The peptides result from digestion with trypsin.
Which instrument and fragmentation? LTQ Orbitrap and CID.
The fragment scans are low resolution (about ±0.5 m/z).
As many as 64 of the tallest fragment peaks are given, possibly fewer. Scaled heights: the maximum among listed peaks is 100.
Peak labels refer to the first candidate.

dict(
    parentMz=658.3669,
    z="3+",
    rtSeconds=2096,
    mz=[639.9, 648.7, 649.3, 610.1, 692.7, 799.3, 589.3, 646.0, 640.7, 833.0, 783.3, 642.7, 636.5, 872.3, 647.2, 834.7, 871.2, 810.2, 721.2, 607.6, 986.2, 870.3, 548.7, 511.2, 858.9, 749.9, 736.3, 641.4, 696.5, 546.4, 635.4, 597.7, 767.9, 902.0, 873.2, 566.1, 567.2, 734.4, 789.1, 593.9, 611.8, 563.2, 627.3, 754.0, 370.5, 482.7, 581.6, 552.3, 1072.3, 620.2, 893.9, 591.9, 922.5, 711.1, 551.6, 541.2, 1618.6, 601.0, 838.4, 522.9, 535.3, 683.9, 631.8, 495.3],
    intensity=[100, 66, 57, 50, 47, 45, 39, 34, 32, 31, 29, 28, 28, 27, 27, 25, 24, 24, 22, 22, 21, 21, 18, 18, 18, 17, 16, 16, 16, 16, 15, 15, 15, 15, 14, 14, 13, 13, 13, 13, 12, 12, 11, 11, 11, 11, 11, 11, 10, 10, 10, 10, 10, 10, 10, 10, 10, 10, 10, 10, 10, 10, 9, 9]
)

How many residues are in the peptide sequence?
Its length is 20 residues.

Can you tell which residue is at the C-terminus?
That is lysine (K).

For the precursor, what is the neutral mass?
1972.079 Da, which is the difference m/z − 1.00728 multiplied by 3.

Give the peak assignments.
589.3: y7, 736.3: y8, 696.5: b7, 922.5: b9, 511.2: b10^2+, 692.7: b13^2+, 749.9: b15^2+, 799.3: b16^2+, 683.9: b13-18^2+

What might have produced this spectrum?
KGVQAIVPEVSEFGGVAASK (very high, 99%)

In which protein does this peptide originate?
Arginine biosynthesis bifunctional protein ArgJ (argJ, A0A2T5IIL9), residues 129 to 148.

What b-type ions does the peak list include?
b7, b9, b10, b13, b15 and b16.

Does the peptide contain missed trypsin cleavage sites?
1, located after K1.

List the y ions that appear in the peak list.
y7 and y8.